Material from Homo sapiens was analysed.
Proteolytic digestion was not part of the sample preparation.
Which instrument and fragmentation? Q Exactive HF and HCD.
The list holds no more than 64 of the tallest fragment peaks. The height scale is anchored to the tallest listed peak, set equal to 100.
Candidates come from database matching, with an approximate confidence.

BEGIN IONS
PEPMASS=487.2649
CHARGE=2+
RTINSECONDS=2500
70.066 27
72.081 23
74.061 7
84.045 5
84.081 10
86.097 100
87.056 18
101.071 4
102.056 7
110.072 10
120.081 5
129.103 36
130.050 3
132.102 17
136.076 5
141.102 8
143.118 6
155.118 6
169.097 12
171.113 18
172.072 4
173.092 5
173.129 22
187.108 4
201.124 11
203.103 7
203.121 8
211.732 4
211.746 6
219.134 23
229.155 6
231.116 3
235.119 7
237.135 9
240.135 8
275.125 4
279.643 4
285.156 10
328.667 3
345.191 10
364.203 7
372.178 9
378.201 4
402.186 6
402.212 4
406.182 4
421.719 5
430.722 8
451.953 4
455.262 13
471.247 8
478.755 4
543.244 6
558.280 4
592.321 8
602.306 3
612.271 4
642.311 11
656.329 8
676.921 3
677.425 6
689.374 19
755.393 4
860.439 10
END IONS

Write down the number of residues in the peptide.
It contains 9 residues.

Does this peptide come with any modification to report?
None to report.

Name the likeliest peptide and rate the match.
IGNPHHVSL [very high]

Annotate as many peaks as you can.
70.066: immonium P
72.081: immonium V
86.097: immonium L/I
87.056: immonium N
110.072: immonium H
132.102: y1
143.118: a2
169.097: int(VS-H2O)
171.113: b2
172.072: int(GN)
187.108: int(VS)
201.124: y2-H2O
219.134: y2
235.119: int(PH)
237.135: int(HV)
275.125: int(HH)
285.156: b3
328.667: b6 2+
345.191: y6 2+
372.178: int(PHH)
378.201: b7 2+
402.212: y7 2+
406.182: int(GNPH)
421.719: b8 2+
430.722: y8 2+
455.262: y4
471.247: int(PHHV)
478.755: p-NH3 2+
558.280: int(PHHVS)
592.321: y5
656.329: b6
689.374: y6
755.393: b7
860.439: y8

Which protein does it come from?
Unhealthy ribosome biogenesis protein 2 homolog (URB2, Q14146), residues 1337 to 1345.

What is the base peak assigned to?
mz=86.097; ion=immonium L/I; description=the immonium ion of leucine or isoleucine